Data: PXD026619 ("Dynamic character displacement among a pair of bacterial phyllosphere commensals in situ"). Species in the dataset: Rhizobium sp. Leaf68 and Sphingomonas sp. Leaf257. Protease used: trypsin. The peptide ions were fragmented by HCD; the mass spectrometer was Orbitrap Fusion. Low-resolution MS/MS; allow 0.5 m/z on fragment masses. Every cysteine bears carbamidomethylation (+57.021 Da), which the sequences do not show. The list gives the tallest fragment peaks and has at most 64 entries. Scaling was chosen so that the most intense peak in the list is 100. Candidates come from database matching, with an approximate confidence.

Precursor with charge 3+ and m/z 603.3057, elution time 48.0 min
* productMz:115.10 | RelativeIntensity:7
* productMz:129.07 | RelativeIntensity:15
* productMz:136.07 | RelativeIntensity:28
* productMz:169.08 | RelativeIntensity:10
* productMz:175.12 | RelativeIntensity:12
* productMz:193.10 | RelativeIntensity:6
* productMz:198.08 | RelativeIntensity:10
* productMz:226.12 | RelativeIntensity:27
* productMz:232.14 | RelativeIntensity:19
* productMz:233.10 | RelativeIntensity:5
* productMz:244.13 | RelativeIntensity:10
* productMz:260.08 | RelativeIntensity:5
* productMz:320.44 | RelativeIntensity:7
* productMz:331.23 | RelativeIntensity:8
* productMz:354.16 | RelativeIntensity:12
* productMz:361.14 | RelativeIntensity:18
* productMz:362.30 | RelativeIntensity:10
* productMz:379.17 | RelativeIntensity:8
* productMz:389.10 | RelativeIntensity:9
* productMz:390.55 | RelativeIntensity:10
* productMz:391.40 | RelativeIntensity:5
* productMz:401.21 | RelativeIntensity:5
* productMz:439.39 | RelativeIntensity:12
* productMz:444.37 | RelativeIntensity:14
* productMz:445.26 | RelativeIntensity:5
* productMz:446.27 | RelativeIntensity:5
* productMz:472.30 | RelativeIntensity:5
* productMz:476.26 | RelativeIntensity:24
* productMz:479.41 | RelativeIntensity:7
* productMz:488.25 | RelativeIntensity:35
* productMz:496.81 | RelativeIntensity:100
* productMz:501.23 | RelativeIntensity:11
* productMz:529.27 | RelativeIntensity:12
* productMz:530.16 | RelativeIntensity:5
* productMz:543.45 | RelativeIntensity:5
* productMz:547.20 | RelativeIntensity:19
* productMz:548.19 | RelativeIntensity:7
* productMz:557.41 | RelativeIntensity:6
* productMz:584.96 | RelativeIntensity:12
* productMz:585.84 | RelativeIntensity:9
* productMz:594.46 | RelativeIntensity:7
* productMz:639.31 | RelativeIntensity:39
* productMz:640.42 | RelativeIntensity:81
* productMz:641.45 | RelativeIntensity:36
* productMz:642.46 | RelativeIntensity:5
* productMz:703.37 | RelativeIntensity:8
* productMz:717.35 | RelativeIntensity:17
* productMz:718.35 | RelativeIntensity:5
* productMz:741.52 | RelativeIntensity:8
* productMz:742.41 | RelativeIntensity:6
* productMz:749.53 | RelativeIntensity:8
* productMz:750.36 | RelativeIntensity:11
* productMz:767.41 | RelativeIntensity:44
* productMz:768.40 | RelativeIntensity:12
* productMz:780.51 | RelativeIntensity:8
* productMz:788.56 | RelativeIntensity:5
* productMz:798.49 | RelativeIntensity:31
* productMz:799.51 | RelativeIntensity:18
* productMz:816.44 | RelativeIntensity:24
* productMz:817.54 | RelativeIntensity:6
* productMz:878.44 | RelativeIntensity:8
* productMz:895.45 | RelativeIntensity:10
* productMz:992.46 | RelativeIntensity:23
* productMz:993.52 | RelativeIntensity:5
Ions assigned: 175.12 = y1 +R | 389.10 = y3 +VD | 476.26 = y4 +S | 639.31 = y5 +Y | 767.41 = y6 +Q | 895.45 = y7 +Q | 992.46 = y8 +P | 496.81 = y8++ | 260.08 = b2 +MK | 361.14 = b3 +T | 547.20 = b5 +AD | 717.35 = b7 +IG | 816.44 = b8 +V | 750.36 = y6-NH3 | 878.44 = y7-NH3 | 529.27 = b5-H2O | 232.14 = a2 | 136.07 = Y immonium | 548.19 = b5 13C | 718.35 = b7 13C | 768.40 = y6 13C | 993.52 = y8 13C
Suggested sequence: MKTADIGVPQQYSVDR (prob. 99%)
PTMs: none
Elemental formula: C77H126N22O26S
Theoretical neutral mass: 1806.8934 Da
Precursor mass error: +1.0 ppm
Bond coverage: 11 of 15
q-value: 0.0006